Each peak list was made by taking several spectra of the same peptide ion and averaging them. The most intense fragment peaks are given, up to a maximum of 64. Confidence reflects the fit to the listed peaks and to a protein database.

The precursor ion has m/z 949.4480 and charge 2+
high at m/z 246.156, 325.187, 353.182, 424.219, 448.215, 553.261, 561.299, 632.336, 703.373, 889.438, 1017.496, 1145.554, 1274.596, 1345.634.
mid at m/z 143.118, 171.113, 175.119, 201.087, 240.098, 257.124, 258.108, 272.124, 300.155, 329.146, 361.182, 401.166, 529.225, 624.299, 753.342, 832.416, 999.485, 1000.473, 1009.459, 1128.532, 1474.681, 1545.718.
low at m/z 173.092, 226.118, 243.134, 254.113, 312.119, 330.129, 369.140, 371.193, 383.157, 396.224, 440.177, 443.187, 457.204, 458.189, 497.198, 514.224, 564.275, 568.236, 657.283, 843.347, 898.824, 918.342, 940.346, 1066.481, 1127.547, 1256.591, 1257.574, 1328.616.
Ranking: {"E[-18.0106]AAVAEAEQQGEAALSDAR": "99%"}
Chemical formula: C77H124N24O32
Calculated monoisotopic mass: 1896.8813 Da
Bond coverage: 16 of 18
Residues the ladder does not order: E1-A3
Assigned peaks:
143.118,int(AV-CO)
171.113,int(AV)
173.092,int(AE-CO)
175.119,y1
201.087,int(AE)
226.118,a3
240.098,int(EQ-H2O)
246.156,y2
254.113,b3
257.124,int(QQ)
258.108,int(EQ)
272.124,int(AEA)
300.155,int(VAE)
312.119,int(EAE-H2O)
325.187,a4
329.146,int(AEQ)
330.129,int(EAE)
353.182,b4
361.182,y3
371.193,int(AVAE)
396.224,a5
401.166,int(AEAE)
424.219,b5
443.187,int(EQQG)
448.215,y4
457.204,int(AEQQ)
458.189,int(EAEQ)
553.261,b6
561.299,y5
564.275,y11-H2O++
624.299,b7
632.336,y6
703.373,y7
753.342,b8
832.416,y8
889.438,y9
999.485,y10-H2O
1000.473,y10-NH3
1009.459,b10
1017.496,y10
1066.481,b11
1127.547,y11-H2O
1128.532,y11-NH3
1145.554,y11
1256.591,y12-H2O
1257.574,y12-NH3
1274.596,y12
1328.616,y13-NH3
1345.634,y13
1474.681,y14
1545.718,y15

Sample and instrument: Material from Homo sapiens was analysed. For these spectra the fragmentation method was HCD.